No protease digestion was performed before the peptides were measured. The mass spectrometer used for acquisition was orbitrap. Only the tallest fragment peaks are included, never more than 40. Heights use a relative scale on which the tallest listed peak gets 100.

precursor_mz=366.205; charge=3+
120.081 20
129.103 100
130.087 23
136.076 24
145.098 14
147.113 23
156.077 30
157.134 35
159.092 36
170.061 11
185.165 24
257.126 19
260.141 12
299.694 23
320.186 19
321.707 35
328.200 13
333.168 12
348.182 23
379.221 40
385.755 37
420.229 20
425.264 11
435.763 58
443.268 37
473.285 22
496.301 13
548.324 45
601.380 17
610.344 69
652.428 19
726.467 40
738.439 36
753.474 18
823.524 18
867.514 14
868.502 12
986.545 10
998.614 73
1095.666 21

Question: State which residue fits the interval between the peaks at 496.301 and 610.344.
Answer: Observed difference: 114.043. Matching residue: asparagine (N). Residue mass: 114.043.

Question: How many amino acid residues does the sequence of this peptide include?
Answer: Number of residues: 9.

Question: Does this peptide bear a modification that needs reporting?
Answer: No, none.

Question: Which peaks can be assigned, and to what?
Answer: 145.098 a2; 156.077 y1; 159.092 Imm-W; 425.264 y3; 496.301 y4; 610.344 y5; 738.439 y6

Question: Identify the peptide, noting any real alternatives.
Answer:
- ATWKNAIRH [99%]

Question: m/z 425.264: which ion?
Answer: At m/z 425.264 the ion is y3, which denotes the last 3 residues (IRH), charge 1+.

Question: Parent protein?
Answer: Forkhead box protein P3 (FOXP3, Q9BZS1), residues 379 to 387.

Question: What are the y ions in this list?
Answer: y1, y3, y4, y5 and y6.